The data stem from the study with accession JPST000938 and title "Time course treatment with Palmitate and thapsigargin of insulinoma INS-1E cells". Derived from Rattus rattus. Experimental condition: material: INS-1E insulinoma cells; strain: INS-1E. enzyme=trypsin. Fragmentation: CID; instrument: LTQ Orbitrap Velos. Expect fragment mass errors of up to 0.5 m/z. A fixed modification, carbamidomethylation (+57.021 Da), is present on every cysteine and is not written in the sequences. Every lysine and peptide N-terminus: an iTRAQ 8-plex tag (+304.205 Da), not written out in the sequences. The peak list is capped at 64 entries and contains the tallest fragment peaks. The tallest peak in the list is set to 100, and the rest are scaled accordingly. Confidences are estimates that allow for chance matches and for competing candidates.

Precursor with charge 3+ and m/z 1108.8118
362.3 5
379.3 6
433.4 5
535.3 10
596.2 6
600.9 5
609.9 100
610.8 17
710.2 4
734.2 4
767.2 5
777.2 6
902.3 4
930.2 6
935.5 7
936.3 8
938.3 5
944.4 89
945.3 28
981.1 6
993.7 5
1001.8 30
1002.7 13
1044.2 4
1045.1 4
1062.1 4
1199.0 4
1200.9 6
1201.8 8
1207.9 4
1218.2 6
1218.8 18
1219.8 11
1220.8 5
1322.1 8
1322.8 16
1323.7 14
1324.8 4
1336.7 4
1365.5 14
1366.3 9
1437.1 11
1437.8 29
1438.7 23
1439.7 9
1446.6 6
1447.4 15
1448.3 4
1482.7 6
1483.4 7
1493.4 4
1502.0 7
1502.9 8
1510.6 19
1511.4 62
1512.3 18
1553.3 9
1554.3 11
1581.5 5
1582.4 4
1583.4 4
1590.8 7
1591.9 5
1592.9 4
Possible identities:
1) GAYGGGYGGYDDYGGYNDGYGFGSDRFGR | almost certain
Modifications: only the fixed ones
Elemental formula: C141[13C]7H194N39[15N]O49
Calculated mass: 3323.4124 Da
Precursor error: +0.4 ppm
Intensity explained: 46%
Backbone bonds with an ion: 9 of 28
Precursor neutral mass: 3323.414 Da
Order not shown by the fragments: G5-D11, Y13-D18, G19-D25, F27-R29
Interpreted peaks: 362.3 -> b1 | 379.3 -> y3 | 433.4 -> b2 | 535.3 -> y4 | 609.9 -> y11²⁺ | 935.5 -> y17-H2O²⁺ | 944.4 -> y17²⁺ | 1001.8 -> y18²⁺ | 1045.1 -> b18-H2O²⁺ | 1218.8 -> y11 | 1219.8 -> y11+i | 1322.8 -> b11 | 1323.7 -> b11+i | 1336.7 -> y25²⁺ | 1365.5 -> y26²⁺ | 1437.8 -> b12 or y27-H2O²⁺